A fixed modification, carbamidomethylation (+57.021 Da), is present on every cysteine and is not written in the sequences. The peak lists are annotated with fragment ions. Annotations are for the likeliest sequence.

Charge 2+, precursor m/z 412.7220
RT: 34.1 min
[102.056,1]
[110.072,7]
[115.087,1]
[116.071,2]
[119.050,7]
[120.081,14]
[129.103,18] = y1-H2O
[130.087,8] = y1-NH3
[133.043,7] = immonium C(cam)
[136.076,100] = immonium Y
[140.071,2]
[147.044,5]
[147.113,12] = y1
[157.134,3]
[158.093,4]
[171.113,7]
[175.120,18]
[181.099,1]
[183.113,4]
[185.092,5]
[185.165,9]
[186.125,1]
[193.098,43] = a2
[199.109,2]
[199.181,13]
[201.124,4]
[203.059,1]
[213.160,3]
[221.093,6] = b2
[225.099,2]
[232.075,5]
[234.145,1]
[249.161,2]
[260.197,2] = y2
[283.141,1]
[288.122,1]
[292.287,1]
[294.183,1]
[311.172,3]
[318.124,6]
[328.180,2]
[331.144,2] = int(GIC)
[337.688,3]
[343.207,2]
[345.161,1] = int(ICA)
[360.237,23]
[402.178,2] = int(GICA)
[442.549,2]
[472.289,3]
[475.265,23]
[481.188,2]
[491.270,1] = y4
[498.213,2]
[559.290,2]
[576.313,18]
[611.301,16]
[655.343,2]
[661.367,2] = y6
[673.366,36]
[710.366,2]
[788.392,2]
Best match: YGICAIK
Posterior probability: 0.90
Chemical formula: C37H61N9O10S; Monoisotopic mass: 823.4262 Da; Precursor error: +3.9 ppm; Matched intensity: 42%; Residues whose order the peaks leave open: C4-A5

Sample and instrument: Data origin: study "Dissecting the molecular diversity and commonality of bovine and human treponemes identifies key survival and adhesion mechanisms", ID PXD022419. Sample conditions: material: cell pellet. Digestion: trypsin. Spectrometer: Q Exactive.